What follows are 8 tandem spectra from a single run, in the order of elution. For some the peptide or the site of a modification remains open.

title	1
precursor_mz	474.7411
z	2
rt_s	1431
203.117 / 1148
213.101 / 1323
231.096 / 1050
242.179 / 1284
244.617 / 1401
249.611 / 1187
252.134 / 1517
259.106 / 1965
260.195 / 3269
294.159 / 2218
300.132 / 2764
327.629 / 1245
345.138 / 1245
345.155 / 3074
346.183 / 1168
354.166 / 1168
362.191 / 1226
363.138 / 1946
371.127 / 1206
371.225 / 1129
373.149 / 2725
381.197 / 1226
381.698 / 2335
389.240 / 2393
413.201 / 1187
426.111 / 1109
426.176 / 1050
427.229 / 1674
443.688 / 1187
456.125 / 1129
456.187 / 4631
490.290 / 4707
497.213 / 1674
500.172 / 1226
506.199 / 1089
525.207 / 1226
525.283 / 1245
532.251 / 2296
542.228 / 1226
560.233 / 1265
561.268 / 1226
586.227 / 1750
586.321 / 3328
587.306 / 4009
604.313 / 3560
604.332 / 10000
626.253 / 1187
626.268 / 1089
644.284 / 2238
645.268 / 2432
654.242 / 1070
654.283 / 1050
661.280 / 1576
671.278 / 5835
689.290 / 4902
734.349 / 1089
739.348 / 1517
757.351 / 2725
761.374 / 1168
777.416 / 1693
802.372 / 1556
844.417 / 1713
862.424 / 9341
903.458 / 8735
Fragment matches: 260.195: y2 +IK | 389.240: y3 +E | 490.290: y4 +T | 604.332: y5 +N | 345.155: b3 +NT[-18.0106]F | 689.290: b6 +NTE | 802.372: b7 +I | 371.225: y3-H2O | 586.321: y5-H2O | 587.306: y5-NH3 | 294.159: y5-NH3++ | 542.228: b5-H2O | 671.278: b6-H2O | 345.138: internal NTE
Interpretation: NT[-18.0106]FNTEIK, probable, 85%
Mass error: -3.8 ppm
Protein: Lipid/polyisoprenoid-binding YceI-like domain-containing protein (SAMN05444388_101125, A0A1M5FVG6)
Protein positions: 70-77

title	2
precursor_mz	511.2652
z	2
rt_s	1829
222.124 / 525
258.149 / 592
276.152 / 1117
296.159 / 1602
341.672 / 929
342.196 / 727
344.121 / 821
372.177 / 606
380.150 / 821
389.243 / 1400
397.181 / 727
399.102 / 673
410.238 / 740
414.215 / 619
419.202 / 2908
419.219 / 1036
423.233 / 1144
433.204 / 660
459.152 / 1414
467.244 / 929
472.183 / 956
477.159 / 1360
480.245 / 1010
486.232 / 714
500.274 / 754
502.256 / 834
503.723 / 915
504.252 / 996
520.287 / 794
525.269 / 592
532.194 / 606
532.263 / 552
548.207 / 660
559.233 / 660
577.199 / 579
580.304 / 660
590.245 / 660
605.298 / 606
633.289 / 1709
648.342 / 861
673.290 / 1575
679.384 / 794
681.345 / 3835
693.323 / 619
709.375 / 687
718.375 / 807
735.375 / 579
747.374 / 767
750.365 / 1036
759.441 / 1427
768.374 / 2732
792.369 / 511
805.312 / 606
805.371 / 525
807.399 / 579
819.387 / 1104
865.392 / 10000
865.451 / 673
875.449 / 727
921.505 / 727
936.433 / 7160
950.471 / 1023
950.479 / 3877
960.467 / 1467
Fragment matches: 276.152: y2 +EK | 389.243: y3 +L | 681.345: y5 +YE | 768.374: y6 +S | 419.202: y7++ +S[-18.0106] | 950.479: y8 +L | 504.252: b5 | 633.289: b6 +E | 258.149: y2-H2O | 500.274: y4-H2O | 750.365: y6-H2O | 819.387: y7-H2O | 486.232: b5-H2O | 502.256: prec-H2O++ | 372.177: internal ELE
Interpretation: ALS[-18.0106]SYELEK, likely, 80% / ALSS[-18.0106]YELEK, unlikely, 10%
Positional isomers that this scan does not fully resolve.
Protein: Outer membrane protein TolC (SAMN05444388_104238, A0A1M5MND3)
Protein positions: 127-135

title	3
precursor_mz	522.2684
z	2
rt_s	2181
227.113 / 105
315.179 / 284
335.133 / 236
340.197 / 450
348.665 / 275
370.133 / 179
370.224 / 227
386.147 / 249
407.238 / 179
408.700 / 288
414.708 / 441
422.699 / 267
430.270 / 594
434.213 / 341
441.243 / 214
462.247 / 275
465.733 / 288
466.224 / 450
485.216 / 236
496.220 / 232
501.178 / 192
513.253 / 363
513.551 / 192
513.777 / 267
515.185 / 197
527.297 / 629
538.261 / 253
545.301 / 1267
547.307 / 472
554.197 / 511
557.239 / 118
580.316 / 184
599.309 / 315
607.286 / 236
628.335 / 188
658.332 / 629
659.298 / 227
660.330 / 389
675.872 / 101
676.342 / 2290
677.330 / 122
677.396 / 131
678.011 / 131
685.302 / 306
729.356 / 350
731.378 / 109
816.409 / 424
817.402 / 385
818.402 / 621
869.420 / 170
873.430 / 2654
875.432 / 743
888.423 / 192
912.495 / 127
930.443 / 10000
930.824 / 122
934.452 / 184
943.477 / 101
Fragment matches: 430.270: y4 | 545.301: y5 +D | 676.342: y6 +M | 816.409: y8 +S[-18.0106]A | 408.700: y8++ | 873.430: y9 +G | 930.443: y10 +G | 465.733: y10++ | 685.302: b8 | 869.420: b10 +IA | 527.297: y5-H2O | 658.332: y6-H2O
Interpretation: IGGS[-18.0106]AMDAIAR, probable, 85%
Mass error: -0.7 ppm
Protein: ATP synthase subunit c (atpE, A0A1B2TZ51)
Protein positions: 24-34

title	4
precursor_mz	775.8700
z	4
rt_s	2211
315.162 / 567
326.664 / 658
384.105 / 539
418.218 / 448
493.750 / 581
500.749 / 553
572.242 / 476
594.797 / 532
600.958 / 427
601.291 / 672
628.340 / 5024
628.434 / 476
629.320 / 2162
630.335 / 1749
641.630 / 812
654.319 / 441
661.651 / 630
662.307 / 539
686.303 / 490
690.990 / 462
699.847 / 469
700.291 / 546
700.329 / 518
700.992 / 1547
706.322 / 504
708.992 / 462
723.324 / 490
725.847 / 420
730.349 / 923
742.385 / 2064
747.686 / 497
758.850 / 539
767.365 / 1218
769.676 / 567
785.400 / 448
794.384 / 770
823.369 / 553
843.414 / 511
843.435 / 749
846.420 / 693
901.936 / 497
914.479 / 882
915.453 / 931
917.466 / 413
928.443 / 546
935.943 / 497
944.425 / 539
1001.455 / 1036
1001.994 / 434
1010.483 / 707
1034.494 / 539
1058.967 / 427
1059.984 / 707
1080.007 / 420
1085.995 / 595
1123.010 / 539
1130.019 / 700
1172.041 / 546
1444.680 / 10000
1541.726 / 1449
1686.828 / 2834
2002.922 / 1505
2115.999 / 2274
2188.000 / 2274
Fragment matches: 628.340: y6 | 742.385: y7 +N | 843.435: y8 +T | 914.479: y9 +A | 794.384: b14++ | 1686.828: b15 +V | 600.958: b16+++ +N | 1001.455: b18++ +SN | 2115.999: b19 +N | 935.943: b17-NH3++ | 601.291: b16+++ M+1
Interpretation: TTAQIHTN[+0.9840]YRDGLDVNSNNAATNPNGVNK, unlikely, 25% / TTAQ[+0.9840]IHTNYRDGLDVNSNNAATNPNGVNK, unlikely, 20% / TTAQIHTNYRDGLDVN[+0.9840]SNNAATNPNGVNK, unlikely, 15% / TTAQIHTNYRDGLDVNSN[+0.9840]NAATNPNGVNK, unlikely, 15%
Positional isomers that this scan does not fully resolve.

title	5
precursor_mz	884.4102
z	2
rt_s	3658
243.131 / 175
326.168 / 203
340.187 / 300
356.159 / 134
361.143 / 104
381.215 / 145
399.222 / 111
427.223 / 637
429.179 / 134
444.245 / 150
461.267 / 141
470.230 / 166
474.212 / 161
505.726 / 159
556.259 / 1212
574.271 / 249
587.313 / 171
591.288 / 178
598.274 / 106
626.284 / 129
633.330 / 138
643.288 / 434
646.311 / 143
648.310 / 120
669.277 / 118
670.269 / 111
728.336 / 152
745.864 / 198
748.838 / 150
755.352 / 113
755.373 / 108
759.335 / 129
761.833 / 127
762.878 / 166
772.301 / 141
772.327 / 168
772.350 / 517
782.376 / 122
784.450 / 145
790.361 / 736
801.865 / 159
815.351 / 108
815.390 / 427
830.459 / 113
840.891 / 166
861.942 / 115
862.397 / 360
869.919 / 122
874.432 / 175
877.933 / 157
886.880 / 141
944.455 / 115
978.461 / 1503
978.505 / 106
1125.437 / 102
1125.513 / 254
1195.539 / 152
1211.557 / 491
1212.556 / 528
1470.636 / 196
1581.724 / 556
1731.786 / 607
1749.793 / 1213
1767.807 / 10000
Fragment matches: 444.245: y4 | 815.390: y8 | 978.461: y9 +Y | 1125.513: y10 +F | 1212.556: y11 +S | 1470.636: y13 +EE | 840.891: y15++ +PI | 427.223: b4 | 556.259: b5 +E | 643.288: b6 +S | 790.361: b7 +F | 1195.539: y11-NH3 | 598.274: y11-NH3++ | 772.350: b7-H2O | 399.222: a4 | 1767.807: prec | 340.187: internal PIE
Interpretation: SPIEESFYDNAADLS[-18.0106]K, possible, 50% / SPIEESFYDNAAD[-18.0106]LSK, unlikely, 35%
Positional isomers that this scan does not fully resolve.
Protein: TonB-dependent receptor (BKM63_07250, A0A1J7BVF0)
Protein positions: 655-670

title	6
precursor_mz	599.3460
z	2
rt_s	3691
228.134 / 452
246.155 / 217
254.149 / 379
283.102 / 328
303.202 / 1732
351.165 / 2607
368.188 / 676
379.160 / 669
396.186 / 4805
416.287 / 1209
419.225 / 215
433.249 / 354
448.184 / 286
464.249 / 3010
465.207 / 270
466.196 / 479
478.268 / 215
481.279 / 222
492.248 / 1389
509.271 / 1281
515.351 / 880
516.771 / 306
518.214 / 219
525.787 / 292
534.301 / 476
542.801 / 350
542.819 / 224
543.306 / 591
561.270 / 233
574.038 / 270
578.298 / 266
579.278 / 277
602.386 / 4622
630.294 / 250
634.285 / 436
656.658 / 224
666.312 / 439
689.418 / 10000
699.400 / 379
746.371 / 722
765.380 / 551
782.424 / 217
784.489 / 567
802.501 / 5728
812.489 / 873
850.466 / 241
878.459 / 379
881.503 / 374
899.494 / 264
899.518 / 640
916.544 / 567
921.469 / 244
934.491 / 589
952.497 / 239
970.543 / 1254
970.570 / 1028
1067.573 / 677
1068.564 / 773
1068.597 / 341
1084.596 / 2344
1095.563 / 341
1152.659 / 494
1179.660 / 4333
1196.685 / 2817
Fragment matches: 303.202: y3 +GVK | 416.287: y4 +I | 515.351: y5 +V | 602.386: y6 +S | 689.418: y7 +S | 802.501: y8 +L | 899.518: y9 +N[-17.0265] | 1084.596: y11 +NA | 542.801: y11++ | 228.134: b2 +IN | 396.186: b4 +AN[-17.0265] | 509.271: b5 +L | 784.489: y8-H2O | 881.503: y9-H2O | 1067.573: y11-NH3 | 379.160: b4-NH3 | 492.248: b5-NH3 | 578.298: b6-H2O | 579.278: b6-NH3 | 666.312: b7-NH3 | 765.380: b8-NH3 | 878.459: b9-NH3 | 934.491: b10-H2O | 481.279: a5 | 283.102: internal NAN[-17.0265]
Interpretation: INAN[-17.0265]LSSVIGVK, likely, 70%

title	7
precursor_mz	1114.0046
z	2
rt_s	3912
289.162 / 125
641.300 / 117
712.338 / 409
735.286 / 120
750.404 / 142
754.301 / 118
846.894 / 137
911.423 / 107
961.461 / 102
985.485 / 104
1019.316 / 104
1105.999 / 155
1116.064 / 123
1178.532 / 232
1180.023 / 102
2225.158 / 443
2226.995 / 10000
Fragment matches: 641.300: y6 | 712.338: y7 +A | 2226.995: prec
Interpretation: GMAFESETIDYGTIAHNADGK, possible, 60%

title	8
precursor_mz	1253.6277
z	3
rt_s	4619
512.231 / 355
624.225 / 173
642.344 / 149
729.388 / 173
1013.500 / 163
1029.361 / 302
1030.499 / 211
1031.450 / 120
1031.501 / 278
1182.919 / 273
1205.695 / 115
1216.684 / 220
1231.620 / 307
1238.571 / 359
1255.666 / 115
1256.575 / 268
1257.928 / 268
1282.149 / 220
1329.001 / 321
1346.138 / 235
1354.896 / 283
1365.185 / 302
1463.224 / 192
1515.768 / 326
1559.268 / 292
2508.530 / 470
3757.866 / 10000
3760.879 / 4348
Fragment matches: 1365.185: y25++ | 1515.768: y28++ +SDV | 1559.268: y29++ +S | 642.344: b6 | 729.388: b7 +S | 1030.499: b10 +SDV | 1463.224: b27++ | 512.231: b5-NH3
Interpretation: TIQGEISSDVPATFLQNHPN[+0.9840]ATFVLDQSAASELTR, unlikely, 15% / TIQGEISSDVPATFLQN[+0.9840]HPNATFVLDQSAASELTR, unlikely, 15% / TIQGEISSDVPATFLQNHPNATFVLDQ[+0.9840]SAASELTR, unlikely, 10% / TIQGEISSDVPATFLQ[+0.9840]NHPNATFVLDQSAASELTR, unlikely, 10%
Positional isomers that this scan does not fully resolve.

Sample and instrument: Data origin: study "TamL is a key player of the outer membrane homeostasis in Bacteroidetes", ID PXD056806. The sample was obtained from Flavobacterium johnsoniae. Experimental condition: medium: CYE medium. The proteins had been digested by trypsin. The spectra were recorded on timsTOF Pro.